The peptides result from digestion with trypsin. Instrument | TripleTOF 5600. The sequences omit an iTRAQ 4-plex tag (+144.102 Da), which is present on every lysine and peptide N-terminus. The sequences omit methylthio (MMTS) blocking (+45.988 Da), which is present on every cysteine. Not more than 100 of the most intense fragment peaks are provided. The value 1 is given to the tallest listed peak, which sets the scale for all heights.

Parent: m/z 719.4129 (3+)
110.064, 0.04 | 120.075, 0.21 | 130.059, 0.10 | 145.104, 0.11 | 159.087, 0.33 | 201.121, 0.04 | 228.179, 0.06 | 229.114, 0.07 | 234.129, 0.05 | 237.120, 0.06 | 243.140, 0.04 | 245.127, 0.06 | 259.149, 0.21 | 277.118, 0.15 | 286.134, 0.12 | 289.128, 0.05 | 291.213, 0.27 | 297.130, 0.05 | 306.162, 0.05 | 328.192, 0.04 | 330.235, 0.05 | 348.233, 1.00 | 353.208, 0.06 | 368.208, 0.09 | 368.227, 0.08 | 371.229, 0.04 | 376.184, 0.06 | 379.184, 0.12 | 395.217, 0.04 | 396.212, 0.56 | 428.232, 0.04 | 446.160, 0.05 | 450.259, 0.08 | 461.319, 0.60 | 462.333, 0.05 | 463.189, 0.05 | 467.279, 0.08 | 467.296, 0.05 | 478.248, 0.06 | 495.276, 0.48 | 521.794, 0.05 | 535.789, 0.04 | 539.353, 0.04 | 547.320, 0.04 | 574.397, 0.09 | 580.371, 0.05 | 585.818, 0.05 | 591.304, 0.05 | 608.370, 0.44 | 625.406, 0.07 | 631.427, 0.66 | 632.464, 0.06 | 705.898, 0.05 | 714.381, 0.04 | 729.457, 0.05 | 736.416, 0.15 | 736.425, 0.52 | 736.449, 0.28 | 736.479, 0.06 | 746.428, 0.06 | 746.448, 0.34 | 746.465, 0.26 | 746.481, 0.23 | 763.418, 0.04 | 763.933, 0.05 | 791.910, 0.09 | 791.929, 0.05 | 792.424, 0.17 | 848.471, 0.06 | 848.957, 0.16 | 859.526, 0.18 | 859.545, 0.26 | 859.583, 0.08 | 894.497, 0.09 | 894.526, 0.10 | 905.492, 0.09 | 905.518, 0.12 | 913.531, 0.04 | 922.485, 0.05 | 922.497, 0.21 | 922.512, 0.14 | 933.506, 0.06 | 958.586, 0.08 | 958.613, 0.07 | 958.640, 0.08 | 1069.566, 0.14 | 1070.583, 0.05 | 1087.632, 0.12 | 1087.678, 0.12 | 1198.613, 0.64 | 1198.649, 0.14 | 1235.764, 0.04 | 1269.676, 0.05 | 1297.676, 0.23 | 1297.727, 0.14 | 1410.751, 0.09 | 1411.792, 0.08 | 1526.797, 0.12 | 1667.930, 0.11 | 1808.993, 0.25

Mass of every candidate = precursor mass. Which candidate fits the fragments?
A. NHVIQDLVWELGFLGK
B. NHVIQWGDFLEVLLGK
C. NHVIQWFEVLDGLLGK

C.

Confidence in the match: 0.99
Marked peaks: 291.213 y1; 348.233 y2; 461.319 y3; 574.397 y4; 631.427 y5; 746.448 y6; 859.545 y7; 958.613 y8; 1087.632 y9; 259.149 b1; 396.212 b2; 495.276 b3; 608.370 b4; 736.425 b5; 922.497 b6; 1069.566 b7; 1198.613 b8; 1297.676 b9; 1410.751 b10; 705.898 b10++; 791.910 b12++; 1808.993 b14; 933.506 b15++; 379.184 b2-NH3; 478.248 b3-NH3; 905.492 b6-NH3; 591.304 b8-NH3++; 467.279 a3; 580.371 a4; 1269.676 a9; 277.118 internal FE; 376.184 internal FEV